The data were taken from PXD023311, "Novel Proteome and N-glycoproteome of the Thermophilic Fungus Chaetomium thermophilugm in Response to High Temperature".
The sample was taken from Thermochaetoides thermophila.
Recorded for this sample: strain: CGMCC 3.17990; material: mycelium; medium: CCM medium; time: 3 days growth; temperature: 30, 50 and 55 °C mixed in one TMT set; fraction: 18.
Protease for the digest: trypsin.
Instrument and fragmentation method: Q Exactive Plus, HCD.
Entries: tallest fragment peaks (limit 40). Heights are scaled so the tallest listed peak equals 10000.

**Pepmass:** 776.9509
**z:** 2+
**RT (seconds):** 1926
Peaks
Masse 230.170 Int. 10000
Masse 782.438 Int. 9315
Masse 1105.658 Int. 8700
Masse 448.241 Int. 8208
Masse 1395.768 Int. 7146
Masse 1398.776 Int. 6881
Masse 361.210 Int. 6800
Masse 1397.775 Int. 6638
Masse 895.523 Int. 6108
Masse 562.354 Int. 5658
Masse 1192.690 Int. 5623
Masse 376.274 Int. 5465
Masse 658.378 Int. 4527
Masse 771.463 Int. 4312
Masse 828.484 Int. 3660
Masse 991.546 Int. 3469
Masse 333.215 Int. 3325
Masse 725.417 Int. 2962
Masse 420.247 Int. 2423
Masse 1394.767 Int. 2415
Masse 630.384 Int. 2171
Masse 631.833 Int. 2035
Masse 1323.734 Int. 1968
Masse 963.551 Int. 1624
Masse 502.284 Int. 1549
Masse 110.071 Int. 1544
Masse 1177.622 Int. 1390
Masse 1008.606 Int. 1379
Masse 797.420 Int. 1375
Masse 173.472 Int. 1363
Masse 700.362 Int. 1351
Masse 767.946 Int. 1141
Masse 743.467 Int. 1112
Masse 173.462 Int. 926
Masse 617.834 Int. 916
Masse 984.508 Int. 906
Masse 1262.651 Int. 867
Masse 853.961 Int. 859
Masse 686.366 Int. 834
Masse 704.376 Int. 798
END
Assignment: [+229.1629]-MSPILGYWK[+229.1629]
Probability: 99%
Not ruled out: none
Modified residues: a TMT 6/10/11-plex tag on the N-terminus and a TMT 6/10/11-plex tag on K9
Molecular formula: C69[13C]8H119N13[15N]2O16S
Theoretical neutral mass: 1551.8889 Da
Precursor mass error: -1.1 ppm
Explained intensity: 71%
From protein: Glutathione S-transferase class-mu 26 kDa isozyme (P08515)
Residues: 1-9
Organism: Schistosoma japonicum
Neutral mass: 1551.887 Da
Peak identities:
ion	m/z
whole tag	230.170
a1+	333.215
b1+	361.210
y1+	376.274
a2+	420.247
b2+	448.241
y2+	562.354
a4+	630.384
b4+	658.378
y3+	725.417
a5+	743.467
parent-H2O++	767.946
b5+	771.463
y4+	782.438
b6+	828.484
y5+	895.523
a7+	963.551
b7+	991.546
y6+	1008.606
y7+	1105.658
b8+	1177.622
y8+	1192.690